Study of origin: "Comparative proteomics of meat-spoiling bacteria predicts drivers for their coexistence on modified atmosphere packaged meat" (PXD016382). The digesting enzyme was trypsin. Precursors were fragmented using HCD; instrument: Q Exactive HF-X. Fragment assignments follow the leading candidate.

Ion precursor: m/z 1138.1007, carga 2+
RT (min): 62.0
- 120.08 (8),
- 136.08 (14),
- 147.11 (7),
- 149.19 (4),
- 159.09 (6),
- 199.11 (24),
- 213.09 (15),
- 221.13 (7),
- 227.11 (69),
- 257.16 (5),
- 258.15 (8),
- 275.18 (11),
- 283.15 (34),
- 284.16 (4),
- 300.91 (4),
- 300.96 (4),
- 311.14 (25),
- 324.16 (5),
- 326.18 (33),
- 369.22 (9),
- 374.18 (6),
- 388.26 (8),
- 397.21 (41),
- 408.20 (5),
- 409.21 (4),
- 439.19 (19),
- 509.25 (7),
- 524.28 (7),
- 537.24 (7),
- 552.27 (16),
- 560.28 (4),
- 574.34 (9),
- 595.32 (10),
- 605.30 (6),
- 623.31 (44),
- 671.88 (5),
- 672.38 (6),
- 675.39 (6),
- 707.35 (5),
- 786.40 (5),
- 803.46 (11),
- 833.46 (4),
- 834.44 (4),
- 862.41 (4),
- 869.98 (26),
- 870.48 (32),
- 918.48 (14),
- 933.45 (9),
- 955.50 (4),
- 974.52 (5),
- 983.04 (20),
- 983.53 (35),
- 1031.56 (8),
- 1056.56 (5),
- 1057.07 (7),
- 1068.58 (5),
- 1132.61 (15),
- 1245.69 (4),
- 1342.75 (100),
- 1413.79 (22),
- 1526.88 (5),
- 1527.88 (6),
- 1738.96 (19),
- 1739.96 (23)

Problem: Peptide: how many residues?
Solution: The peptide has 19 residues.

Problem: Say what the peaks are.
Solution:
147.11: y1
275.18: y2
388.26: y3
574.34: y4
675.39: y5
803.46: y6
918.48: y7
1031.56: y8
1132.61: y9
1245.69: y10
1342.75: y11
671.88: y11(2+)
1413.79: y12
1526.88: y13
1738.96: y15
869.98: y15(2+)
983.04: y17(2+)
1056.56: y18(2+)
311.14: b2
408.20: b3
537.24: b4
862.41: b7
933.45: b8
257.16: y2-H2O
258.15: y2-NH3
974.52: y17-NH3(2+)
283.15: a2
509.25: a4
199.11: PE-CO internal
213.09: PD internal
227.11: PE internal
324.16: PEP internal
326.18: PDL internal
374.18: FPE internal
397.21: PDLA internal
439.19: PEPD internal
552.27: PEPDL internal
623.31: PEPDLA internal
120.08: imm. F
136.08: imm. Y
159.09: imm. W
672.38: y11(2+) isotope
870.48: y15(2+) isotope
983.53: y17(2+) isotope
1057.07: y18(2+) isotope
1527.88: y13 isotope
1739.96: y15 isotope

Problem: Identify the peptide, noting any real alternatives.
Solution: YFPEPDLAPITIDQTWIQK (confident)

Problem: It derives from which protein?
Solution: Aspartyl/glutamyl-tRNA(Asn/Gln) amidotransferase subunit B (gatB, A0AB35G1J9, Leuconostoc gelidum), residues 274 to 292.

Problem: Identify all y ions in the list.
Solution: y1, y2, y3, y4, y5, y6, y7, y8, y9, y10, y11, y12, y13, y15, y17 and y18.

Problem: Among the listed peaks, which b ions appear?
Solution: b2, b3, b4, b7 and b8.